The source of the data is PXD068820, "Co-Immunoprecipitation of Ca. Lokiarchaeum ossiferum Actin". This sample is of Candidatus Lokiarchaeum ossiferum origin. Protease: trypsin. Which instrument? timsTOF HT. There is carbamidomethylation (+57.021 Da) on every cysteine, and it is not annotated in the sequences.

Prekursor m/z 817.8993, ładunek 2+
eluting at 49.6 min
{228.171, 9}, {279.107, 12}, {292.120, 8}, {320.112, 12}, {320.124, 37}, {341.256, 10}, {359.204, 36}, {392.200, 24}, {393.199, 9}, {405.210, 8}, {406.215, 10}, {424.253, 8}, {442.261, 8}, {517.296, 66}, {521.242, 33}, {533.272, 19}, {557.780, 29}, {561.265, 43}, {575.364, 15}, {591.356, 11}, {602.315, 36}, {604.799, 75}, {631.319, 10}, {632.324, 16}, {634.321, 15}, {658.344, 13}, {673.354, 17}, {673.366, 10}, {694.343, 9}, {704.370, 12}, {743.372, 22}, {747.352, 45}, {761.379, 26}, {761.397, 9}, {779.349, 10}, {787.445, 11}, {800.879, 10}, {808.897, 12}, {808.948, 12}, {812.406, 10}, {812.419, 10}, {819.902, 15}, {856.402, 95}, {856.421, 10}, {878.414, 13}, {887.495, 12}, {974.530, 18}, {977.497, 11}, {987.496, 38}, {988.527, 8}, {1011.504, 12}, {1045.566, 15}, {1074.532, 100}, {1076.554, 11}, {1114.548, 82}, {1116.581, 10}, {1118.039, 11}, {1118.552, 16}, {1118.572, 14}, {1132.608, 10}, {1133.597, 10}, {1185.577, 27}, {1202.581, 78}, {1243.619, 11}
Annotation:
  392.200 b3
  521.242 b4
  557.780 y10²⁺
  631.319 y5
  743.372 y13-H2O²⁺
  808.897 precursor-H2O²⁺
  1114.548 y10
  1243.619 y11
Sequence: MFLEPGESIICPNK
Posterior probability: 60%
Not ruled out: none of these (prob. 40%)
Measured neutral mass: 1633.784 Da